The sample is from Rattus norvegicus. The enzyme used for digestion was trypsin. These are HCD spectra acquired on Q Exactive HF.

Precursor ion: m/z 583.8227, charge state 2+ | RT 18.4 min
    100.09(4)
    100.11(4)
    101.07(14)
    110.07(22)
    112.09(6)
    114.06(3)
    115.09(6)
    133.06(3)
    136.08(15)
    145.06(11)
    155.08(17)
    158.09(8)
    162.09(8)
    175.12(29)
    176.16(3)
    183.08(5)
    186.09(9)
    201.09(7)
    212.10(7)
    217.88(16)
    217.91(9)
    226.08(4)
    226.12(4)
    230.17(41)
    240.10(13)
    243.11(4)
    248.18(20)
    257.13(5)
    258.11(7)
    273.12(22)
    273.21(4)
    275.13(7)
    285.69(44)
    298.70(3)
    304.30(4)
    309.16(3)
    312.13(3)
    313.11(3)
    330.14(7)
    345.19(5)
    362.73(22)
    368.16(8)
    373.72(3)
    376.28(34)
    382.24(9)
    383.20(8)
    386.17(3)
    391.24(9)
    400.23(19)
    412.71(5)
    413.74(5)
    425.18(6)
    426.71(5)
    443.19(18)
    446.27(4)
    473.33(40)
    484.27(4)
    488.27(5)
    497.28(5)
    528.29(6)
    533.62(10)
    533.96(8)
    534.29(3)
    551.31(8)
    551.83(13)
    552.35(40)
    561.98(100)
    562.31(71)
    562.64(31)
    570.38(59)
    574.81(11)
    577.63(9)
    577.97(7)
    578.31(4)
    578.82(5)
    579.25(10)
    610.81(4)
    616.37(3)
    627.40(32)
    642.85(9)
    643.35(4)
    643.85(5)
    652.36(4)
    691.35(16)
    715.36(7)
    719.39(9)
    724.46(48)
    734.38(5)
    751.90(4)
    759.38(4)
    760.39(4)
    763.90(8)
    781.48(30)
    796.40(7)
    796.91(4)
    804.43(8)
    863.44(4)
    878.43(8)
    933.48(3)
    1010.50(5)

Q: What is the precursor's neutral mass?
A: 1165.631 Da = 2 × (m/z − 1.00728).

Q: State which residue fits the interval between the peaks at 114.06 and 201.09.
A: The step is 87.03; serine (S) has residue mass 87.03 and matches it.

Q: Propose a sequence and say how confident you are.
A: (ac)-ASGQGPGPPK(tmt), 0.99

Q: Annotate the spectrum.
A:
101.07  imm Q
114.06  b1
183.08  b2-H2O
201.09  b2
212.10  int GPG
230.17  cleaved tag
240.10  b3-H2O
243.11  int GQG
258.11  b3
273.12  int SGQ
309.16  int GPGP
330.14  int SGQG
362.73  y5^2+
368.16  b4-H2O
376.28  y1
386.17  b4
391.24  y6^2+
425.18  b5-H2O
443.19  b5
473.33  y2
570.38  y3
579.25  b7-H2O
627.40  y4
724.46  y5
781.48  y6